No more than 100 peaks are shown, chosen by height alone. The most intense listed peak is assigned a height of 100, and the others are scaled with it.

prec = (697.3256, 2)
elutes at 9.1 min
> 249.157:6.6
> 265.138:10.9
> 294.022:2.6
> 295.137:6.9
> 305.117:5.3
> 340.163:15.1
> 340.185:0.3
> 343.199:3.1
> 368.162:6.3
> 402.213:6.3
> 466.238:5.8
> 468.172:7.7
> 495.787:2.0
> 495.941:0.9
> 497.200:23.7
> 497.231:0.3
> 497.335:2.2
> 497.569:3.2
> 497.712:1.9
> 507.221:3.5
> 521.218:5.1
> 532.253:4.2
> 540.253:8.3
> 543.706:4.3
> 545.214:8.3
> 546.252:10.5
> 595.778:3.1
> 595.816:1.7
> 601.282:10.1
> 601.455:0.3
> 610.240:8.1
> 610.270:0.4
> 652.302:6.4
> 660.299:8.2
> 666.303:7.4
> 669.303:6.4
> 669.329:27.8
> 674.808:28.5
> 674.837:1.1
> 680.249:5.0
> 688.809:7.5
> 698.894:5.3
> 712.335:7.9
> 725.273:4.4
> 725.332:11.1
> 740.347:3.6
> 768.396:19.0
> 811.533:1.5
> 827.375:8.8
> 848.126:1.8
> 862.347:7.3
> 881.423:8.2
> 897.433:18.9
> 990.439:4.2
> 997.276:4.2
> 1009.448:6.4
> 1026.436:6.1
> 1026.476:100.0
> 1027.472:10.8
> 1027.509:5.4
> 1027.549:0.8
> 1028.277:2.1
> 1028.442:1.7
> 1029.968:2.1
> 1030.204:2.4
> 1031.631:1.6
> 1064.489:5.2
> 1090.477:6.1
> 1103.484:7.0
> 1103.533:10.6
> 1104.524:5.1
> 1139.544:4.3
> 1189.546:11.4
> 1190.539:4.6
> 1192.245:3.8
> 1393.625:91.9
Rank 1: [Carbamidomethyl]-FYEEVHDLER
Est. probability: 0.70
Measured neutral mass: 1392.637 Da
Peak labels:
| m/z | ion |
|---|---|
| 1026.476 | y8 |
| 1393.625 | precursor |
| 669.329 | y5 |
| 497.200 | b3 |
| 768.396 | y6 |
| 897.433 | y7 |
| 340.163 | a2 |
| 1189.546 | y9 |
| 1027.472 | y8 13C |
| 688.809 | precursor-17(2+) |
| 1009.448 | y8-17 |
| 652.302 | y5-17 |
| 368.162 | b2 |
| 1090.477 | b8 |
| 521.218 | int. YEEV |
| 1190.539 | y9 13C |
| 610.270 | b9(2+) |

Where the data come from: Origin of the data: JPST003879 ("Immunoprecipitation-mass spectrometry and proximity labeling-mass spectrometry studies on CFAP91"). The sample was obtained from Mus musculus. Sample conditions: method: nanoLC-MS/MS, timsTOF Pro. The digestion used trypsin.